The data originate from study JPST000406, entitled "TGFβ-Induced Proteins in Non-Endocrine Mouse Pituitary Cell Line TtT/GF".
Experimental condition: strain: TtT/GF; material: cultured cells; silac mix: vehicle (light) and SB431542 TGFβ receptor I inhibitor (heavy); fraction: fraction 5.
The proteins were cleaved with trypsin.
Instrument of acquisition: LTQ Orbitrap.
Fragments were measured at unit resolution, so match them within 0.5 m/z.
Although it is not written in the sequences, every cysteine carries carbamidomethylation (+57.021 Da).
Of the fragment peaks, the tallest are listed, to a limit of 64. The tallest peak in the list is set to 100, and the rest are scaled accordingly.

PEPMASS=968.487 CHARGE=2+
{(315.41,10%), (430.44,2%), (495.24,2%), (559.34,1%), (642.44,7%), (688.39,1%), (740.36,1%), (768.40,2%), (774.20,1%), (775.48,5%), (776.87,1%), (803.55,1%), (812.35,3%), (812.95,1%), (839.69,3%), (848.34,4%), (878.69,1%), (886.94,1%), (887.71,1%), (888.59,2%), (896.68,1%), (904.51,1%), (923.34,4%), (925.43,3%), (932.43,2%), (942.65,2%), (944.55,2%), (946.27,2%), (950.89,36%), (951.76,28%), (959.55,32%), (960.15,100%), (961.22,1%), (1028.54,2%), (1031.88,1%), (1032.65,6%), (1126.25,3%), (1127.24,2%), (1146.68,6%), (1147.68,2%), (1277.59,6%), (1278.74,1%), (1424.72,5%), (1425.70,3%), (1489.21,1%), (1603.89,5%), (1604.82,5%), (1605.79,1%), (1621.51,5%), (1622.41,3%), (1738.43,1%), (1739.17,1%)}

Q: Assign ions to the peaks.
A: 315.41 -> y_2; 430.44 -> y_3; 642.44 -> b_6-NH3; 775.48 -> y_6; 812.35 -> y_14^2; 888.59 -> y_7; 904.51 -> b_8; 944.55 -> b_9-NH3; 959.55 -> precursor-H2O^2; 1032.65 -> y_9; 1146.68 -> y_10; 1147.68 -> y_10 iso1; 1277.59 -> y_11; 1278.74 -> y_11 iso1; 1424.72 -> y_12; 1425.70 -> y_12 iso1; 1603.89 -> b_15-H2O

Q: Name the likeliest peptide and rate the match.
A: QLAAQFMNGSLSEEDK[Label:13C(6)]R[Label:13C(6)]
Estimated probability: 99%